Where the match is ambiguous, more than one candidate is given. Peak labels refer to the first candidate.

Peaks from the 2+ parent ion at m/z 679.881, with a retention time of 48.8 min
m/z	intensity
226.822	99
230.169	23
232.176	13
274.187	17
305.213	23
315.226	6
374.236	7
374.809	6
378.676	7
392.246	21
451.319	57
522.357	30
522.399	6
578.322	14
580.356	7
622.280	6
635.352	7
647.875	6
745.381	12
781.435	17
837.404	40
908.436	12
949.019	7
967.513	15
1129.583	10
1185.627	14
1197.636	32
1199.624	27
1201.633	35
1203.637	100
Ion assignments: whole tag (305.213) | b1 (392.246) | y1 (451.319) | y2 (522.357) | b2 (578.322) | b3 (635.352) | y5 (781.435) | b5 (837.404) | b6 (908.436) | y6 (967.513)
Matches:
- (+304.21)-SWGSDAK(+304.21) | 99%
Elemental formula: C48[13C]14H97N11[15N]4O18; Explained intensity: 35%; Bonds covered: 5 of 6; Observed mass: 1357.747 Da

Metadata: Protease for the digest: trypsin. MS used: Orbitrap Fusion Lumos.